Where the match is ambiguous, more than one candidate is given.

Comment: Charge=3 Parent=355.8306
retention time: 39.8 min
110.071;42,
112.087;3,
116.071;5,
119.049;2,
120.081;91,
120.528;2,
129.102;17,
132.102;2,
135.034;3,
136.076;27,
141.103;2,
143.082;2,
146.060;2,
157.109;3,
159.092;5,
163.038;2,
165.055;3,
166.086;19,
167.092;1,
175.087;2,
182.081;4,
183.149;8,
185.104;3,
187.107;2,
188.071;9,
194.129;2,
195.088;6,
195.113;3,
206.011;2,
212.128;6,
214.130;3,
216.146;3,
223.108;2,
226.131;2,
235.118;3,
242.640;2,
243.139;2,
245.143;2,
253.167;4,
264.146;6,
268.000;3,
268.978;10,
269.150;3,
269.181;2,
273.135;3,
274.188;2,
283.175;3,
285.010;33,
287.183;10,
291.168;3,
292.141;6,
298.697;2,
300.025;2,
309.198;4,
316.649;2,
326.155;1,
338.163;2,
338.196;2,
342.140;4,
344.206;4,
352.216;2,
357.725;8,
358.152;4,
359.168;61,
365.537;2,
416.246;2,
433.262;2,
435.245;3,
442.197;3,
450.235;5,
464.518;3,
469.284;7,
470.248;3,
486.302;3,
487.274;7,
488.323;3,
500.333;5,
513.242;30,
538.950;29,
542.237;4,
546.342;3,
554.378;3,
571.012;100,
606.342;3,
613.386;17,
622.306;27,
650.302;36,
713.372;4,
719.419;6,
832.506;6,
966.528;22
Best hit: RSDPGHYSF (prob. 90%)
Modifications: none
Formula: C47H64N14O15
Theoretical neutral mass: 1064.4676 Da
Precursor error: +2.3 ppm
Explained intensity: 44%
Backbone bonds with an ion: 4 of 8
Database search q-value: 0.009
Protein match: Proteasome subunit beta type-8 (PSMB8, P28062)
Position in protein: 27-35
Organism: Homo sapiens
Stretches of unproven order: R1-D3, P4-G5, Y7-S8
Labelled peaks:
110.071 Imm-H
112.087 Imm-R-17
120.081 Imm-F
136.076 Imm-Y
166.086 y1
216.146 a2
226.131 b2-18
292.141 internal-PGH
316.649 b6-18^2+
342.140 b3-17
358.152 internal-GHY
359.168 b3
442.197 b8-17^2+
513.242 b5
542.237 internal-PGHYS
622.306 a6
650.302 b6

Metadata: In terms of species, the sample is from Homo sapiens. Measurement was carried out with no protease digestion. The mass spectrometer used for acquisition was Orbitrap Ascend.